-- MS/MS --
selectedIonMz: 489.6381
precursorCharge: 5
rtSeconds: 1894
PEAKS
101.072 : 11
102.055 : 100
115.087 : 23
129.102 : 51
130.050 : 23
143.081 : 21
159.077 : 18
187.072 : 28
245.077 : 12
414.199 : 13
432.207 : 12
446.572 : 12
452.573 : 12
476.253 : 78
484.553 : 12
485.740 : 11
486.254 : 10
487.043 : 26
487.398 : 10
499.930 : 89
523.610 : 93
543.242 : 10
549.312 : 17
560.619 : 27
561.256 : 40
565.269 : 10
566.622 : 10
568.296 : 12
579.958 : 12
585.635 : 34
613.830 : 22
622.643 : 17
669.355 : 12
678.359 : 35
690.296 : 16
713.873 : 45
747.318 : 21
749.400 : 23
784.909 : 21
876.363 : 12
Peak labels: [(101.072, "imm. Q"), (102.055, "imm. E"), (115.087, "internal-AA-CO"), (143.081, "internal-AA"), (159.077, "internal-EG-CO"), (187.072, "internal-EG"), (414.199, "b4-H2O"), (432.207, "b4"), (452.573, "y11+++"), (476.253, "y12+++"), (499.930, "y13+++"), (523.610, "y14+++"), (543.242, "b5-H2O"), (549.312, "y9++"), (561.256, "b5"), (566.622, "y15+++"), (585.635, "y16+++"), (613.830, "y10++"), (669.355, "y11-H2O++"), (678.359, "y11++"), (690.296, "b6"), (713.873, "y12++"), (747.318, "b7"), (749.400, "y13++"), (784.909, "y14++"), (876.363, "b8")]
Proposed peptides:
1. KDSTEEGEAAAEETKKSNHVQR | strong, 90%
Modifications: none; Chemical formula: C98H162N32O41; Calculated mass: 2443.1575 Da; Explained intensity: 77%; Observed mass: 2443.154 Da; Order not shown by the fragments: K1-T4, T14-R22

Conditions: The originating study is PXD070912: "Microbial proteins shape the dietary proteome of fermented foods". Sample conditions: material: tempeh; extract: SDS lysate, S-Trap tryptic peptides. Cleavage enzyme: trypsin. Fragment spectra were generated by HCD and measured on Orbitrap Exploris 480.